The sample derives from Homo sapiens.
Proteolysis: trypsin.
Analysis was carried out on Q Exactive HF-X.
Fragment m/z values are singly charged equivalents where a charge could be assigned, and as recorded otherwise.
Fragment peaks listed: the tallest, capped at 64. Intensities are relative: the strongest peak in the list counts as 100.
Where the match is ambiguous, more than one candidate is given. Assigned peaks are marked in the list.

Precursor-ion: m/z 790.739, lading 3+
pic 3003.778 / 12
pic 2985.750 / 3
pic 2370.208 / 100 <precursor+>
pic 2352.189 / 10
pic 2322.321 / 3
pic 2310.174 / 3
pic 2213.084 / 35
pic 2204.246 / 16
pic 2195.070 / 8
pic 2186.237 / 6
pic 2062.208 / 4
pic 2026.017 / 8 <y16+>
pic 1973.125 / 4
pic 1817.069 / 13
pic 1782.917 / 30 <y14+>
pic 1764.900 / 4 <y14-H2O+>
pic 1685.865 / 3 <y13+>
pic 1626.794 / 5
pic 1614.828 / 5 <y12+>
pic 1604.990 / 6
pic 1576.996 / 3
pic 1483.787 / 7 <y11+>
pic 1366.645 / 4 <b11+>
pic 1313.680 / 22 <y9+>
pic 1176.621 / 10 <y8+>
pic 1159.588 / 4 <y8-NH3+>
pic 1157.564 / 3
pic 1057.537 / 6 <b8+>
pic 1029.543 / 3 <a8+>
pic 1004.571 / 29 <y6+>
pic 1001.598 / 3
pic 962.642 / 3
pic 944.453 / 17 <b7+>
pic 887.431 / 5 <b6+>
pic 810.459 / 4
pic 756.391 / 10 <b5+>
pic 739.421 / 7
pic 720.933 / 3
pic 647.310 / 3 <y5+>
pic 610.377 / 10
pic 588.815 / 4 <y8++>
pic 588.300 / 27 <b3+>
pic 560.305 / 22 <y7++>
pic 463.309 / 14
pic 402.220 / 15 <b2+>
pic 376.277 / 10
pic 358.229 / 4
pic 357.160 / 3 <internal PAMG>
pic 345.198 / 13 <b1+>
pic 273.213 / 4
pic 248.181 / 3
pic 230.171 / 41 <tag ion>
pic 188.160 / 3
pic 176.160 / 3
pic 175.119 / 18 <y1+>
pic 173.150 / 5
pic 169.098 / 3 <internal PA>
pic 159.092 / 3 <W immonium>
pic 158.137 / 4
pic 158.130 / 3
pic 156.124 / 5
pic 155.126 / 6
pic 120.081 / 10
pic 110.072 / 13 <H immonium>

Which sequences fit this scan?
(tmt)-DGWPAMGIHGDK(tmt)SQQER
Probability correct: 99%
Other possibilities: none

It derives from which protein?
Probable ATP-dependent RNA helicase DDX5 (DDX5, P17844), residues 364 to 380.

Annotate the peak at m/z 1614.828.
The peak at m/z 1614.828 belongs to y12+, i.e. the last 12 residues (MGIHGDKSQQER), charge 1+.

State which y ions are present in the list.
y1, y5, y6, y7, y8, y9, y11, y12, y13, y14 and y16.

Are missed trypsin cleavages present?
Count: 1. Location: after K12.